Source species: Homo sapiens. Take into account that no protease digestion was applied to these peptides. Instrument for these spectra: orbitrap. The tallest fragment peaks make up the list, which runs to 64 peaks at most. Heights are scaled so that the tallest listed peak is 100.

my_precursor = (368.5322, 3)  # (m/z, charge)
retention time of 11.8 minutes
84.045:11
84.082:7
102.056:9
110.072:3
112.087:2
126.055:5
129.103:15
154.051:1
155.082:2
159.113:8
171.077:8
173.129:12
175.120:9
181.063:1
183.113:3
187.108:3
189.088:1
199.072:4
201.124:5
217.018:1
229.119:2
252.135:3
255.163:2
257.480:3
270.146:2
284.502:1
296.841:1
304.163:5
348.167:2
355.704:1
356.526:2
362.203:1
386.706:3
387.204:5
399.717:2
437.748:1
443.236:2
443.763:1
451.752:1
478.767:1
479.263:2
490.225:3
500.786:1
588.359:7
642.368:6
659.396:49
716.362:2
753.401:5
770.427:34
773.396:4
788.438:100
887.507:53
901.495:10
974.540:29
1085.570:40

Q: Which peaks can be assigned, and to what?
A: 84.045 Imm-E-H2O, 84.082 Imm-K-NH3, 102.056 a1, 112.087 Imm-R-NH3, 159.113 internal-SV-CO, 175.120 y1, 187.108 internal-SV, 189.088 a2, 199.072 b2-H2O, 201.124 internal-VE-CO, 229.119 internal-VE, 304.163 y2, 443.236 y3-NH3, 478.767 y8-H2O²⁺, 479.263 y8-NH3²⁺, 588.359 y4, 642.368 y5-NH3, 659.396 y5, 770.427 y6-H2O, 788.438 y6, 887.507 y7, 974.540 y8

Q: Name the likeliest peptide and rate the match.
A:
1. ESVEAKRER | 99%

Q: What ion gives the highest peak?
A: mz=788.438; ion=y6; description=the last 6 residues (EAKRER), charge 1+

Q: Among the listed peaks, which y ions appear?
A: y1, y2, y4, y5, y6, y7 and y8.

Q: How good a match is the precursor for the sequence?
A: The deviation from the calculated m/z of 368.5316 is +1.5 ppm.